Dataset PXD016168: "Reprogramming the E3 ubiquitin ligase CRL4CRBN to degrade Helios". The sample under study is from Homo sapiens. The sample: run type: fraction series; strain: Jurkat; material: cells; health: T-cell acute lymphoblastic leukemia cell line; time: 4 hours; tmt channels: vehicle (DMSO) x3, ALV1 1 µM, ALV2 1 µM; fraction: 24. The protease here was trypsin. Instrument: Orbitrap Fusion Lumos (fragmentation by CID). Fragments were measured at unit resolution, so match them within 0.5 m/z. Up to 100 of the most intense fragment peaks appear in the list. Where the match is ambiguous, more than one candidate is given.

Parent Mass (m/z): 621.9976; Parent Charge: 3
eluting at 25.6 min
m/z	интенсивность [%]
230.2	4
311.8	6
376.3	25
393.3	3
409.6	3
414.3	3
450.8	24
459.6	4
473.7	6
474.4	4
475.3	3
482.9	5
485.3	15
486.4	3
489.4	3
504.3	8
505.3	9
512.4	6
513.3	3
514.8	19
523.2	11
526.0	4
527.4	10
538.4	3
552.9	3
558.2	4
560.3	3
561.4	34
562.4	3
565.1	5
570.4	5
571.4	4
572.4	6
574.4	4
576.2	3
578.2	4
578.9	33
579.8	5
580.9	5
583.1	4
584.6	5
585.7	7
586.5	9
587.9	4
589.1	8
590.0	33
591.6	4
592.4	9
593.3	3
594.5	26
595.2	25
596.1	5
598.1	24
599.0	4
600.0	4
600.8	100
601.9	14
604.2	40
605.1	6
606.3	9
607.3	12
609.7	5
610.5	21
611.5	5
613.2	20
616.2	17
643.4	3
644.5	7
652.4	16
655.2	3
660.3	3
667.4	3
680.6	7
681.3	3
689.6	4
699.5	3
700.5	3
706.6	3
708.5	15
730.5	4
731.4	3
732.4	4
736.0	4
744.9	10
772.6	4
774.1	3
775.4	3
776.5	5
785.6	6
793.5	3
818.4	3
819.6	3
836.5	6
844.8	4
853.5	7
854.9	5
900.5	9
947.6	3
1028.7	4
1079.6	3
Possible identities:
1) (+229.16)-AIAHYDQQM(+15.99)GQK(+229.16) | confident, 99%
Modifications: a TMT 6/10/11-plex tag on the N-terminus, oxidation on M9 and a TMT 6/10/11-plex tag on K12; Monoisotopic mass: 1862.9715 Da; Mass error: -0.3 ppm; Matched intensity: 28%; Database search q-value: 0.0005; Precursor neutral mass: 1862.971 Da; Residues whose order the peaks leave open: A1-I2, H4-Y5
Matched peaks: [(376.3, "y1"), (504.3, "y2"), (561.4, "y3"), (708.5, "y4"), (836.5, "y5"), (482.9, "y6^2"), (1079.6, "y7"), (414.3, "b2"), (485.3, "b3"), (785.6, "b5"), (900.5, "b6"), (450.8, "b6^2"), (1028.7, "b7"), (514.8, "b7^2"), (578.9, "b8^2"), (652.4, "b9^2"), (744.9, "b11^2"), (616.2, "prec-18^3"), (562.4, "y3 M+1")]